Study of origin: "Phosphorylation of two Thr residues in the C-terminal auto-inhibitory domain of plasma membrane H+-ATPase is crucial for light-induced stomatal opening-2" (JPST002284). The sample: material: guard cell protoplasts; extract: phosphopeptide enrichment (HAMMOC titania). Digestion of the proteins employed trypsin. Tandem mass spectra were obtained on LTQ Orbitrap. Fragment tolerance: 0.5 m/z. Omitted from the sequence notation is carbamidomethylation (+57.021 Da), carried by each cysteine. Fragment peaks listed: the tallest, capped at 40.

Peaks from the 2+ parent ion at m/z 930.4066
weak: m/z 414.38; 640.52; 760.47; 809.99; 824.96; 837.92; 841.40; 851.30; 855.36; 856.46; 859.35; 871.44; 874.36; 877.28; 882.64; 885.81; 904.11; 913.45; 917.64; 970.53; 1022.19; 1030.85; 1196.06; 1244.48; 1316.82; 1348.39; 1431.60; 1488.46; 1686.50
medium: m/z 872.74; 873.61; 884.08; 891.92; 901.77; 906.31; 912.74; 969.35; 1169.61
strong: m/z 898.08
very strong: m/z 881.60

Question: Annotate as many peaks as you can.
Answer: precursor-H3PO4^2+ = 881.60; y10 = 969.35; y12 = 1169.61; y10 13C = 970.53; y8 = 855.36; y10-H3PO4 = 871.44; y13 = 1316.82; y4-H3PO4 = 414.38; y14 = 1431.60; b16-H3PO4 = 1488.46; b8-NH3 = 874.36; y6 = 640.52; b14 = 1348.39; y16^2+ = 837.92

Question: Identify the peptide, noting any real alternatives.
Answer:
* NAGWDFSIGGSQGAGT[+79.9663]VR - 85%
* NAGWDFSIGGS[+79.9663]QGAGTVR - 15%
Positional isomers that this scan does not fully resolve.

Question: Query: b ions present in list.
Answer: b14.

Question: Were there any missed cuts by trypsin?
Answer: None present.